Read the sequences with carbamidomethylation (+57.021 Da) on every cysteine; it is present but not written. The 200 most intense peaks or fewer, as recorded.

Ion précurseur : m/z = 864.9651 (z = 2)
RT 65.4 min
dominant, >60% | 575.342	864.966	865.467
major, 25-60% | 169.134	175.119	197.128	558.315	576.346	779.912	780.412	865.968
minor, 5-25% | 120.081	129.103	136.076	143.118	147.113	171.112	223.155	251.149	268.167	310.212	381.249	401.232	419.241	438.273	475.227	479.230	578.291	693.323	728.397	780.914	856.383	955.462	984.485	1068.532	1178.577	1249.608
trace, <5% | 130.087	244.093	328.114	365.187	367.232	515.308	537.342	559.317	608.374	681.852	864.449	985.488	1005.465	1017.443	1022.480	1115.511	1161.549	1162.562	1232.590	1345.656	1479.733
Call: AVPVLAGVCATDPFRR
Est. probability: 99%
PTMs: only the fixed ones
Molecular formula: C76H125N23O21S
Theoretical neutral mass: 1727.9141 Da
Share of listed intensity explained: 78%
Bonds covered: 9 of 15
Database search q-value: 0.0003
Observed mass: 1727.916 Da
Residues the ladder does not order: A1-V2, C9-D12, P13-R15
Fragment annotation: 120.081 imm F; 143.118 a2; 169.134 int VP-CO; 171.112 b2; 175.119 y1; 197.128 int VP; 268.167 b3; 310.212 int PVL; 367.232 b4; 381.249 int PVLA; 401.232 int PFR; 438.273 int PVLAG; 537.342 int PVLAGV; 558.315 y4-NH3; 559.317 y4-NH3 13C; 575.342 y4; 576.346 y4 13C; 608.374 b7; 681.852 y12++; 779.912 y14++; 780.412 y14++ 13C; 780.914 y14++ 13C2; 864.966 precursor++; 865.467 precursor++ 13C; 865.968 precursor++ 13C2; 1005.465 y8-NH3; 1022.480 y8; 1161.549 y10-NH3; 1162.562 y10-NH3 13C; 1178.577 y10; 1232.590 y11-NH3; 1249.608 y11; 1345.656 y12-NH3

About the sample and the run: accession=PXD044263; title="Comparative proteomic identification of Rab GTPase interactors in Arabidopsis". The specimen is from Arabidopsis thaliana. Sample details: strain: Col-0; material: roots; treatment: naphthyl acetic acid; dose: 5 µM; time: 3 days after treatment (17 days growth); medium: 0.3x Murashige and Skoog, 1% sucrose, liquid; extract: anti-GFP co-immunoprecipitation of crosslinked microsomes. Cleavage enzyme: trypsin. Spectra were acquired on Q Exactive.